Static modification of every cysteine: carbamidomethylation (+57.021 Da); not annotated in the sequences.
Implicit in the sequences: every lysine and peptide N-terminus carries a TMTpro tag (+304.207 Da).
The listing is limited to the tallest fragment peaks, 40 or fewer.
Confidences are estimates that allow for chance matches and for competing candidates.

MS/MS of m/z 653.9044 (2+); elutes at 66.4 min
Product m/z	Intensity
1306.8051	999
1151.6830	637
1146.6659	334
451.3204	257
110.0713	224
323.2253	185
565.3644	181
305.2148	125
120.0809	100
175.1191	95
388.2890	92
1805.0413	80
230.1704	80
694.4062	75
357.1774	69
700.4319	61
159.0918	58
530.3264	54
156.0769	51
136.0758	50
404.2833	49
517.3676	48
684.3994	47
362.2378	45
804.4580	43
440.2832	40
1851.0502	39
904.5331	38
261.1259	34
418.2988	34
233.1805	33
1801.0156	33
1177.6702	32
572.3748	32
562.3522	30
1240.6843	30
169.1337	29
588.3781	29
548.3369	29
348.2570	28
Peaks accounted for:
175.1191: y1 +R
804.4580: y8
404.2833: b1 +V
572.3748: b3-H2O
1306.8051: precursor
305.2148: cleaved tag
Assignment: VVSSVATALR, probable
PTMs: only the fixed ones
Elemental formula: C51[13C]7H104N14[15N]2O17
Calculated mass: 1305.7941 Da
Error: +0.1 ppm
Explained intensity: 30%
Bonds covered: 3 of 9
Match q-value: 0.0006
Order not shown by the fragments: S3-L9

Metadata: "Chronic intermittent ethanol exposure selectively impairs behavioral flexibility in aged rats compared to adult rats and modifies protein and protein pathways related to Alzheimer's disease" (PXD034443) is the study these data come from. Organism of origin: Rattus norvegicus. Conditions of this sample: material: hippocampus; time: young adult (8 weeks old at start); tmt mix: ethanol gavage and water gavage rats; fraction: 12. Peptides were generated by digestion with trypsin. The instrument was Q Exactive HF.